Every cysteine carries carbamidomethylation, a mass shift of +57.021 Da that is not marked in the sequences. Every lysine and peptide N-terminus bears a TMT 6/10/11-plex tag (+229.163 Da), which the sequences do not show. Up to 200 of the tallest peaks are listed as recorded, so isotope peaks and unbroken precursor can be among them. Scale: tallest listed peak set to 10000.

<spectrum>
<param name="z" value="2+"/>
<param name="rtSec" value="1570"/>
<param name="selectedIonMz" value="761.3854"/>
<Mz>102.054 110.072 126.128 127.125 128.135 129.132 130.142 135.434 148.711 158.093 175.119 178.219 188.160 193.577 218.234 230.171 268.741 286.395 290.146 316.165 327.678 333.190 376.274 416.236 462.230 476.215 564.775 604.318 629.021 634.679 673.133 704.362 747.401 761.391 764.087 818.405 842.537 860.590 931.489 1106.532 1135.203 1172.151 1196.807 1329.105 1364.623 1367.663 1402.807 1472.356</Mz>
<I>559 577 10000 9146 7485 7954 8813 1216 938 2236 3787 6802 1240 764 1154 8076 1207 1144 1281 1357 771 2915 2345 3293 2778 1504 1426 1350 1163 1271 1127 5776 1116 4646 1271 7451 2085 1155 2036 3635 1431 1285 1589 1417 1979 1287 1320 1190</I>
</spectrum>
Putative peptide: ADTSVDLEETGR - confident, 99%
Mods: only the fixed ones
Chemical formula: C59[13C]4H105N16[15N]O26
Matched intensity: 65%
Cleavages seen: 7 of 11
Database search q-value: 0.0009
From protein: ATP synthase F(1) complex subunit alpha, mitochondrial (Atp5f1a, Q03265)
Location: 62-73
Species: Mus musculus
Marked peaks: 175.119 y1, 333.190 y3, 462.230 y4, 704.362 y6, 1106.532 y10, 416.236 b2, 604.318 b4, 818.405 b6, 931.489 b7, 158.093 y1-NH3, 316.165 y3-NH3, 102.054 immonium E, 230.171 cleaved tag, 126.128 reporter, 127.125 reporter, 128.135 reporter, 129.132 reporter, 130.142 reporter

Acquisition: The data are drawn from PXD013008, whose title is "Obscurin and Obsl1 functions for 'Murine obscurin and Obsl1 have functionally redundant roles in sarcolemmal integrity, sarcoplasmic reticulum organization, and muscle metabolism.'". Sample: Mus musculus. The sample: run type: fraction series; material: tibialis anterior muscle. For digestion, trypsin was used. Which instrument and fragmentation? LTQ Orbitrap Elite and HCD.